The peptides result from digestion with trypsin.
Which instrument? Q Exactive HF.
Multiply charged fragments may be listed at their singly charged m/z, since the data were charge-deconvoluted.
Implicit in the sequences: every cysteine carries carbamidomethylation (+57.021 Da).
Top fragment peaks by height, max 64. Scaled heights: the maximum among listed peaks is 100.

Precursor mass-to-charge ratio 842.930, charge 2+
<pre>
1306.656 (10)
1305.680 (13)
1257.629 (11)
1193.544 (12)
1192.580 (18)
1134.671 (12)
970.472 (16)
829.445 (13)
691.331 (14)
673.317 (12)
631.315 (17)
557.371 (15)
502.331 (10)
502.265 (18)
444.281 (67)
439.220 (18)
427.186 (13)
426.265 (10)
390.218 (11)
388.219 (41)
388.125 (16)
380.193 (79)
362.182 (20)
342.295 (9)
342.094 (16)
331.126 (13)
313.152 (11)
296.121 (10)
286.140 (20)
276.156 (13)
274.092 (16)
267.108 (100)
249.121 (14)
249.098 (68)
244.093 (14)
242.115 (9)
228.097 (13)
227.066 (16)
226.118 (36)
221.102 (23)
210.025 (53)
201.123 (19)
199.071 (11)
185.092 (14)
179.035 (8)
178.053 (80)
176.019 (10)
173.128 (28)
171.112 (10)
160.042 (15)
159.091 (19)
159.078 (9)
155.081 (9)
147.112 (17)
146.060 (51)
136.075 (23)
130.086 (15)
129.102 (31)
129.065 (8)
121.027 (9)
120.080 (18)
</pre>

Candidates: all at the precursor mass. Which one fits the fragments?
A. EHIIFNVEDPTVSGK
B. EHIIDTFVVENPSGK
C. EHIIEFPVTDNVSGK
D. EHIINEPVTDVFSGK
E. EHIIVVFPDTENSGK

EHIIDTFVVENPSGK, labeled B. In terms of matched b and y ions, the counts are 5 for A, 9 for B, 5 for C, 5 for D and 5 for E.

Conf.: 99%
Ions assigned:
immonium F	120.080
y1-H2O	129.102
y1-NH3	130.086
y1	147.112
internal-PSG	242.115
b2-H2O	249.098
b2	267.108
b3-H2O	362.182
b3	380.193
y4	388.219
y5	502.265
y6	631.315
b6-H2O	691.331
y8	829.445
y11	1192.580
y12	1305.680